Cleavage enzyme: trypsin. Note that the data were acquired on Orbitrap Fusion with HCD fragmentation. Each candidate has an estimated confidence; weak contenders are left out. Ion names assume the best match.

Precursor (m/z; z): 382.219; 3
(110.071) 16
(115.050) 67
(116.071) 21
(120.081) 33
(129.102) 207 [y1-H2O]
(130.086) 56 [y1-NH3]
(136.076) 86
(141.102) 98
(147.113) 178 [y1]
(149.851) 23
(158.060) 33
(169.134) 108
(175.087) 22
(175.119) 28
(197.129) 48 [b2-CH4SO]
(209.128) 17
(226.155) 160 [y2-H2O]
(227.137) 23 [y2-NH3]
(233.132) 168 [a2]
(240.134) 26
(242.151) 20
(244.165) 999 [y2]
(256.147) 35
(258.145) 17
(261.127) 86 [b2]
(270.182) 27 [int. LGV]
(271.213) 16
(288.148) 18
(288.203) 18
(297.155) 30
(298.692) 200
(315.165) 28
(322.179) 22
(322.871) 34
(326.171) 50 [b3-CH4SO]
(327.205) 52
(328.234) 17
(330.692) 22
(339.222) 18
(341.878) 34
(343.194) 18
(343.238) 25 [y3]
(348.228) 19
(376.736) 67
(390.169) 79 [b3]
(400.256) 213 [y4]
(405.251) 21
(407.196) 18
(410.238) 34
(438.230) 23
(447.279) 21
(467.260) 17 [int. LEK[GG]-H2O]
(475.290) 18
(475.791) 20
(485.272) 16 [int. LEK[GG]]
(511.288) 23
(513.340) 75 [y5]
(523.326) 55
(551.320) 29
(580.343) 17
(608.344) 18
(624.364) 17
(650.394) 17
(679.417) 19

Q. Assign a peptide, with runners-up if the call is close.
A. M[Oxidation]LEK[GG]LGVPK
ID confidence: 0.99
Runners-up: -

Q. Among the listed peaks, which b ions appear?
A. b2 and b3.

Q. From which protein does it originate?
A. Allograft inflammatory factor 1 (Aif1, O70200), residues 73 to 81; it is shared, with other genes numbering 2.

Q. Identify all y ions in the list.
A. y1, y2, y3, y4 and y5.

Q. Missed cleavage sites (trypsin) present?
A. It has none.